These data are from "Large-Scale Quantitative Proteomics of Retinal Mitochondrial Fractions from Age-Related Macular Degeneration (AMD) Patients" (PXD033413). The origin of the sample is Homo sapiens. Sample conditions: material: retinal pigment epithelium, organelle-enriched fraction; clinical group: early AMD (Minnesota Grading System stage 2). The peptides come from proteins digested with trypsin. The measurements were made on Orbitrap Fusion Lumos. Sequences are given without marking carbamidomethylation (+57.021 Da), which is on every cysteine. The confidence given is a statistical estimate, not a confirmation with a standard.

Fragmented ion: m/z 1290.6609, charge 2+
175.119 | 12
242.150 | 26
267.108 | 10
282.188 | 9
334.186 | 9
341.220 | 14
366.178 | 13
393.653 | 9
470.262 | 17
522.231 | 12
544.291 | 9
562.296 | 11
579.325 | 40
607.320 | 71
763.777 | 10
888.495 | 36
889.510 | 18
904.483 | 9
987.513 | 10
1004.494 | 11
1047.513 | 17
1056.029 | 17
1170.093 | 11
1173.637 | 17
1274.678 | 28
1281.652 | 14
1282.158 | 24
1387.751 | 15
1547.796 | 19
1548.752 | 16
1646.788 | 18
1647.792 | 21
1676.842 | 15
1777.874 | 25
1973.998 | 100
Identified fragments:
175.12  y1
888.50  y7
1173.64  y10
1274.68  y11
1387.75  y12
1547.80  y13
1676.84  y14
1777.87  y15
1974.00  y17
987.51  y17++
1056.03  y18++
1170.09  y20++
242.15  b2
341.22  b3
470.26  b4
607.32  b5
904.48  b8
1047.51  y18-NH3++
579.33  a5
1281.65  precursor-H2O++
1282.16  precursor-NH3++
267.11  internal EH
334.19  internal HPV
366.18  internal VEH
Peptide candidates: {"LQVEHPVTECITGLDLVQEMIR": "almost certain"}
Elemental formula: C111H186N30O36S2
Share of listed intensity explained: 80%
Bond coverage: 12 of 21
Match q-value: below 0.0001
Source protein: Propionyl-CoA carboxylase alpha chain, mitochondrial (PCCA, P05165)
Protein's organism: Homo sapiens